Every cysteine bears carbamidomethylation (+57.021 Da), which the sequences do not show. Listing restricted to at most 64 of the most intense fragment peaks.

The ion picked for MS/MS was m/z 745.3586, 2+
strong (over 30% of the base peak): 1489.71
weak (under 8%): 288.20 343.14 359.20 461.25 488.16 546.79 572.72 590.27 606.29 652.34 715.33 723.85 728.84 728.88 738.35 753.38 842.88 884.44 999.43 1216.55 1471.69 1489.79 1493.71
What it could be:
#1 KFTNDMTSYNIR - good
PTMs: none
Precursor neutral mass: 1488.703 Da
Peak identities:
mz,ion
652.34,y5
753.38,y6
884.44,y7
606.29,b5
1489.71,p

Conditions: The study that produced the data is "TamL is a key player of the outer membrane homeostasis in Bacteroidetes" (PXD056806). Material from Flavobacterium johnsoniae was analysed. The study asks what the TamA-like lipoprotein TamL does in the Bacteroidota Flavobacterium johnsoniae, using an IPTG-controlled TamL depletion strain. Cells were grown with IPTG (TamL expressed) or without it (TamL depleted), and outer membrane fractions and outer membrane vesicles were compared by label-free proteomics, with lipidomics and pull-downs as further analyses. Recorded for this sample: medium: CYE medium. Proteolysis was carried out with trypsin. Measured on timsTOF Pro.